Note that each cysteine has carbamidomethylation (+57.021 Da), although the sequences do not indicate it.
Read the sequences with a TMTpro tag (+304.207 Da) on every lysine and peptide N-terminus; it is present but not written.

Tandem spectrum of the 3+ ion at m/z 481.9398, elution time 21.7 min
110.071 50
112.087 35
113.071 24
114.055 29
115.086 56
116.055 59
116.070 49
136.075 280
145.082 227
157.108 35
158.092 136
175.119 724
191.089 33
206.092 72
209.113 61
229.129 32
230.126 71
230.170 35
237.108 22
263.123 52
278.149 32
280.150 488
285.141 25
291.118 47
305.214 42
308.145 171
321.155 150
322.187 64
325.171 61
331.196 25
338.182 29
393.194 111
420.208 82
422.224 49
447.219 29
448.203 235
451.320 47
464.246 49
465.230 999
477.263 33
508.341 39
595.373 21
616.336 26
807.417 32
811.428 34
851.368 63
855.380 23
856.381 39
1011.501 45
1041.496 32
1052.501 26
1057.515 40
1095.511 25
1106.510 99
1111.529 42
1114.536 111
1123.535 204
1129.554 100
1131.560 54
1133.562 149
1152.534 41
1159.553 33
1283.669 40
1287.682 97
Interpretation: GDRESSGK (90%)
Mods: only the fixed ones
Formula: C47[13C]14H104N14[15N]4O21
Calculated mass: 1442.7975 Da
Error: +0.1 ppm
Backbone bonds with an ion: 4 of 7
Protein: Transmembrane emp24 domain-containing protein 2 (Tmed2, Q9R0Q3)
Species: Mus musculus
Neutral mass: 1442.798 Da
Order not fixed by the main ion series: G1-D2, R3-S5
Explained peaks:
112.09: R-NH3 immonium
305.21: tag ion
451.32: y1+
477.26: b2+
508.34: y2+
595.37: y3+
616.34: b3-NH3+

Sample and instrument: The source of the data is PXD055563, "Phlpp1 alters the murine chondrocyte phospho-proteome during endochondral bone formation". Species sampled: Mus musculus. Protein cleavage by trypsin. The experiment used Orbitrap Fusion Lumos as its mass spectrometer.